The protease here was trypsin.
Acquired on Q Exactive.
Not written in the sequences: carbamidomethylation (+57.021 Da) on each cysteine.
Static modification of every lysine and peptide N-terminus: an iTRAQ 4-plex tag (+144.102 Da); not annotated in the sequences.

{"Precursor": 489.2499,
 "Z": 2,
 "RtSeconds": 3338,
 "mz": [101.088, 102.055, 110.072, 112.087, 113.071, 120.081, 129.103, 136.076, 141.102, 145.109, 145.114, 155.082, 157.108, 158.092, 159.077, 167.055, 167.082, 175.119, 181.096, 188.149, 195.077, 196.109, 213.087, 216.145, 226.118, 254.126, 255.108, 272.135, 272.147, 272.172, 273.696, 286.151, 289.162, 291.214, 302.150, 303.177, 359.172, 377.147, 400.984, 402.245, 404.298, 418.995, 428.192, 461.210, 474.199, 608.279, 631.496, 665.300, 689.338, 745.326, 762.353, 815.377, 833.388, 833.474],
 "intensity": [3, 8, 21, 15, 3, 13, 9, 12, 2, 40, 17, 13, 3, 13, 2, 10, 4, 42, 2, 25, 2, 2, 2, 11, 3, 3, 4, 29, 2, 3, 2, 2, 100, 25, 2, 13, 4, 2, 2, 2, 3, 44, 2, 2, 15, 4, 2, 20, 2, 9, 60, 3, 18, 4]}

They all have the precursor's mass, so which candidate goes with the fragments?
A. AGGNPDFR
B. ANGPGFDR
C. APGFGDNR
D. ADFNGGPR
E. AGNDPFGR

C fits best. b and y ions matched to peaks: 3 for A, 3 for B, 8 for C, 4 for D and 3 for E.

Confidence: 0.99
Fragment matches: y1 at 175.12 | y2 at 289.16 | y4 at 461.21 | y5 at 608.28 | y6 at 665.30 | y7 at 762.35 | b1 at 216.15 | b6 at 689.34 | y1-H2O at 157.11 | y1-NH3 at 158.09 | y2-NH3 at 272.14 | y7-NH3 at 745.33 | a1 at 188.15 | internal PG at 155.08 | internal PGF at 302.15 | internal PGFG at 359.17 | internal GFGD at 377.15 | internal PGFGD at 474.20 | immonium R-NH3 at 112.09 | immonium F at 120.08 | intact tag at 145.11